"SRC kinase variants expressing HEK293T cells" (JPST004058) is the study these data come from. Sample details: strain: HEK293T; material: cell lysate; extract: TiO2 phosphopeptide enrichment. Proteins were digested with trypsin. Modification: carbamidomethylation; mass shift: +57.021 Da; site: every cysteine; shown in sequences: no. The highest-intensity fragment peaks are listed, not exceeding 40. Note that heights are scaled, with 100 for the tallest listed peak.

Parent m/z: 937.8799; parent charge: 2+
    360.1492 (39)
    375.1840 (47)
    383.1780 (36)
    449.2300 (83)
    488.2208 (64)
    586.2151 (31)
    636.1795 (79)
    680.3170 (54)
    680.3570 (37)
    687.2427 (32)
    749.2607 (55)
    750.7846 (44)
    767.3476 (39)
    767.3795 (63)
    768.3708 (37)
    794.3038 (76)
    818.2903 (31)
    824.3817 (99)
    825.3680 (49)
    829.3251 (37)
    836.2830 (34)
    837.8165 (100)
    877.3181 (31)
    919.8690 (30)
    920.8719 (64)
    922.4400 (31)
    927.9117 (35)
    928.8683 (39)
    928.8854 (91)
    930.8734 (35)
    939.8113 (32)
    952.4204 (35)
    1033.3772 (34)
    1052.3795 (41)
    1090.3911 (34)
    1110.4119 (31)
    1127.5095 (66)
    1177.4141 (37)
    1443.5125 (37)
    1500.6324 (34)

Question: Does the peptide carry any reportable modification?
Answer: Yes, report phosphorylation on Y6.

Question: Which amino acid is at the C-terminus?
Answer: K, that is, lysine.

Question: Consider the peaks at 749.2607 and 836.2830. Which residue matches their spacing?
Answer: A difference of 87.0223 is observed; it matches serine (S), residue mass 87.0320.

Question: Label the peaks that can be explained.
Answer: int SSQG 360.1492, b4 375.1840, y4 449.2300, b5-H2O 488.2208, y7 680.3170, b6 749.2607, y14(2+) 750.7846, y8 767.3476, y15(2+) 794.3038, b7-H2O 818.2903, y9 824.3817, b7 836.2830, y16(2+) 837.8165, parent-H2O(2+) 928.8683, y10 952.4204, b9-H2O 1033.3772, b10-H2O 1090.3911, b11-H2O 1177.4141

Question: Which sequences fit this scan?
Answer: LSSSMY(+79.97)SSQGSSGSSQSK (prob. 98%)

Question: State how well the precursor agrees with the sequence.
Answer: m/z (calc) = 937.8773; error = +2.7 ppm.

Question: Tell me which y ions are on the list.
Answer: y4, y7, y8, y9, y10, y14, y15 and y16.